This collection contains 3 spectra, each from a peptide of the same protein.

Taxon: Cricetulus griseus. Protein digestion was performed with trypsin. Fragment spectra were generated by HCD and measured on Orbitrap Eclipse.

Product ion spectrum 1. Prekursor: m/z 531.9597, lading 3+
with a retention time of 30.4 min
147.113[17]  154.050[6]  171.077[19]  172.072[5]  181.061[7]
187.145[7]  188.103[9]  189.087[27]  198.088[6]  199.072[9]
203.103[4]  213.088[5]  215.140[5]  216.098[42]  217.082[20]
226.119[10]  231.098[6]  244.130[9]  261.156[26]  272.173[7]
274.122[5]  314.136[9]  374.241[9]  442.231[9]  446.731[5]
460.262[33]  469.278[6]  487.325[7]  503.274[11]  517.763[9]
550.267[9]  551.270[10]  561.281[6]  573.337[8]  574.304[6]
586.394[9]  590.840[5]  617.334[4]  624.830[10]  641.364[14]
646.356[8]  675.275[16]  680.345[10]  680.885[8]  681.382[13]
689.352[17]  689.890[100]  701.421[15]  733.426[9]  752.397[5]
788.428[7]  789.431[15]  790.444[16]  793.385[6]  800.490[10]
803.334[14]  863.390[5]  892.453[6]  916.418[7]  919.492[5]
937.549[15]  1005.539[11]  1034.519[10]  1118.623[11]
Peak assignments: 147.113 is y(1), 188.103 is a(2), 189.087 is int(TD-CO), 198.088 is b(2)-H2O, 199.072 is b(2)-NH3, 216.098 is b(2), 217.082 is int(TD), 244.130 is y(2)-NH3, 261.156 is y(2), 314.136 is int(PTD), 374.241 is y(3), 442.231 is int(PTDK), 460.262 is y(12)^3, 469.278 is y(8)^2, 487.325 is y(4), 586.394 is y(5), 590.840 is y(10)^2, 641.364 is y(11)^2, 680.885 is y(12)-H2O^2, 681.382 is y(12)-NH3^2, 689.890 is y(12)^2, 701.421 is y(6), 800.490 is y(7), 937.549 is y(8)
Assignment: TNPTDKHVDVLINK - very strong, 99%

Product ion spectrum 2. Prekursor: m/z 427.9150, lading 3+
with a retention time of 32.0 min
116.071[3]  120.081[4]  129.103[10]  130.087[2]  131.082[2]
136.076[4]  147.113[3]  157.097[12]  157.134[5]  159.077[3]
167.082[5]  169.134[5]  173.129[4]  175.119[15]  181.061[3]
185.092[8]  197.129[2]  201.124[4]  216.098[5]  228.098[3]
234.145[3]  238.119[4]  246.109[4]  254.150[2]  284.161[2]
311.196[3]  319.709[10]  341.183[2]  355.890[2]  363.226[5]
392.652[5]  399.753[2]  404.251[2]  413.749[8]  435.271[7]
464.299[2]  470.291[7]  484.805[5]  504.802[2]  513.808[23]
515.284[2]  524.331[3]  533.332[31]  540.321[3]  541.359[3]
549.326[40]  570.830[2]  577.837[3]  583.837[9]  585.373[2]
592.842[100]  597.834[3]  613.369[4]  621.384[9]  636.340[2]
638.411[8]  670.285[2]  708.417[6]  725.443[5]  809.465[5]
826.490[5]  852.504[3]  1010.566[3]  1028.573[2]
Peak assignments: 131.082 is int(SA-CO), 157.097 is a(2), 159.077 is int(SA), 167.082 is b(2)-H2O, 173.129 is int(SL-CO), 175.119 is y(1), 185.092 is b(2), 201.124 is int(SL), 228.098 is int(SAS-H2O), 238.119 is b(3)-H2O, 246.109 is int(SAS), 311.196 is y(5)-NH3^2, 319.709 is y(5)^2, 363.226 is y(6)^2, 413.749 is y(7)^2, 464.299 is int(PPLR), 470.291 is y(8)^2, 504.802 is y(9)-H2O^2, 513.808 is y(9)^2, 524.331 is y(4)-NH3, 540.321 is y(10)-H2O^2, 541.359 is y(4), 549.326 is y(10)^2, 583.837 is y(11)-H2O^2, 592.842 is y(11)^2, 621.384 is y(5)-NH3, 638.411 is y(5), 708.417 is y(6)-NH3, 725.443 is y(6), 809.465 is y(7)-NH3, 826.490 is y(7)
Assignment: PSASLTSPPLRR - very strong, 99%

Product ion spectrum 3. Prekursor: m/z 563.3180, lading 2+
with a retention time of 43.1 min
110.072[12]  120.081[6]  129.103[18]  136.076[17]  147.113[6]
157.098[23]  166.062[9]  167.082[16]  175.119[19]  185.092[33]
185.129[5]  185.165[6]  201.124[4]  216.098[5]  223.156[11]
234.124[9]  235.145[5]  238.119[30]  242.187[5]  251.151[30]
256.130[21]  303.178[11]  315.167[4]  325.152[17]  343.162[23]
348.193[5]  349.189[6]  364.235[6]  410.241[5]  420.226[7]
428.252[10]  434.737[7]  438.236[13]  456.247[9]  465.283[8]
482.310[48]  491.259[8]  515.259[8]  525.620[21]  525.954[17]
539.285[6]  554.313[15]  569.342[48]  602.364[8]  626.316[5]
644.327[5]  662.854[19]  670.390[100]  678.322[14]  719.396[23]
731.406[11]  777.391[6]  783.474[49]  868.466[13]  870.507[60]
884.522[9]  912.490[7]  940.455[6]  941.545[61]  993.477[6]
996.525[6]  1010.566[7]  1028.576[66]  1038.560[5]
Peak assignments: 157.098 is a(2), 167.082 is b(2)-H2O, 175.119 is y(1), 185.092 is b(2), 201.124 is int(SL), 238.119 is b(3)-H2O, 256.130 is b(3), 315.167 is a(4), 325.152 is b(4)-H2O, 343.162 is b(4), 428.252 is a(5), 438.236 is b(5)-H2O, 456.247 is b(5), 465.283 is y(4)-NH3, 482.310 is y(4), 539.285 is b(6)-H2O, 554.313 is p-H2O^2, 569.342 is y(5), 626.316 is b(7)-H2O, 644.327 is b(7), 670.390 is y(6), 783.474 is y(7), 870.507 is y(8), 941.545 is y(9), 1010.566 is y(10)-H2O, 1028.576 is y(10)
Assignment: PSASLTSPPLR - very strong, 99%

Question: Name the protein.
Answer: Sterol carrier protein 2 (Scp2, G3GW11).

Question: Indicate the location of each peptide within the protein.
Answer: PSASLTSPPLR (2-12), PSASLTSPPLRR (2-13), TNPTDKHVDVLINK (137-150).

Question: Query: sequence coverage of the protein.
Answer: 26 of 547 residues covered (5%).